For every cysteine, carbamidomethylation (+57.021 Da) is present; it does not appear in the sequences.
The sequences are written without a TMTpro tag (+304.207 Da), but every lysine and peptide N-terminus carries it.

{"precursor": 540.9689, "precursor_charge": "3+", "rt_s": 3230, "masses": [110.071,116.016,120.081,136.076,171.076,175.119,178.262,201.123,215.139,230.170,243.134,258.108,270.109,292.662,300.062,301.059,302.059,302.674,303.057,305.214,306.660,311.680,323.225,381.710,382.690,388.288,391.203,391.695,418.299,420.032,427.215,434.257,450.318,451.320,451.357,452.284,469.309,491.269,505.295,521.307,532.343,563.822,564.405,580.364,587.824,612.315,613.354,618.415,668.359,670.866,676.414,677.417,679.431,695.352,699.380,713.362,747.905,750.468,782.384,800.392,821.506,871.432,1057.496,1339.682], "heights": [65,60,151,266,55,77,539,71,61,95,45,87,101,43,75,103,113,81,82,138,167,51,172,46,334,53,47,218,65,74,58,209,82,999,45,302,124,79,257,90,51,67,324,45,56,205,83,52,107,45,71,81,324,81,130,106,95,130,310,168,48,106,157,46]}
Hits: {"FCTSAADLK": "99%"}
Precursor error: +0.6 ppm
Bonds covered: 8 of 8
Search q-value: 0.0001
Source protein: Nucleoporin Nup37 (Nup37, Q9CWU9)
Organism: Mus musculus
Peak labels: 120.081: imm F; 258.108: int(AAD); 305.214: cleaved tag; 451.320: y1; 452.284: b1; 505.295: y7^2; 564.405: y2; 612.315: b2; 679.431: y3; 695.352: b3-H2O; 713.362: b3; 750.468: y4; 782.384: b4-H2O; 800.392: b4; 821.506: y5; 871.432: b5; 1057.496: b7

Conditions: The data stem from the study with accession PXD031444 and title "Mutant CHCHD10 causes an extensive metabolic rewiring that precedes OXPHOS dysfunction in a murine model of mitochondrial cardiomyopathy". The sample was sourced from Mus musculus. Conditions of this sample: material: heart. Proteins were proteolysed with trypsin. The instrument was Orbitrap Fusion Lumos, and the fragmentation method was HCD.